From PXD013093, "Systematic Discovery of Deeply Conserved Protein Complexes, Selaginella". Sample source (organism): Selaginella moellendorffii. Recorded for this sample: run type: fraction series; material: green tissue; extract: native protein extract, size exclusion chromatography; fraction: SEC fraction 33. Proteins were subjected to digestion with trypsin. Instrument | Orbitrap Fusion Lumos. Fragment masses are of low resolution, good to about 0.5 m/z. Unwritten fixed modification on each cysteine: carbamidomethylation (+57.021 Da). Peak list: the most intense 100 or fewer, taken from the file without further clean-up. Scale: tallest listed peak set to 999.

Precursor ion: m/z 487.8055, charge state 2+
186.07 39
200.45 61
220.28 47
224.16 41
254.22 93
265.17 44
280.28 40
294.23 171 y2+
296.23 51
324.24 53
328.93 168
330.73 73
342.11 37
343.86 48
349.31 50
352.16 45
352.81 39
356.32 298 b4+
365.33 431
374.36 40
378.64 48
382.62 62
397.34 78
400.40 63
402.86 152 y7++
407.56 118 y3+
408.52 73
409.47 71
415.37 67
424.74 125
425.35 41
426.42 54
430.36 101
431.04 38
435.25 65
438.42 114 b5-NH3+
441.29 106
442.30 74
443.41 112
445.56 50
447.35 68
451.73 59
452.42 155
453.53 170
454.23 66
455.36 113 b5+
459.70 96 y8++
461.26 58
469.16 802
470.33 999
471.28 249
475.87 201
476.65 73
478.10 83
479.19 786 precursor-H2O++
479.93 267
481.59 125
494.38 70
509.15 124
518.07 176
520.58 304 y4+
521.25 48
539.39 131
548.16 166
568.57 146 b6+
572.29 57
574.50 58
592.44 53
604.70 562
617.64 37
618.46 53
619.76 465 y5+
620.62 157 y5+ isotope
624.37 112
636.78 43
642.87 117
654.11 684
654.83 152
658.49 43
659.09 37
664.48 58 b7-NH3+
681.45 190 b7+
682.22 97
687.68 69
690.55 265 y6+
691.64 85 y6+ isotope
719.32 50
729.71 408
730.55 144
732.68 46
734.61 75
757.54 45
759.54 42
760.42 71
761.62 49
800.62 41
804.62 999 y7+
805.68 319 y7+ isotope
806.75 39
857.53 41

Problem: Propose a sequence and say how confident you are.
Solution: GLNAVLLFK
Confidence: 0.99
Next best: none close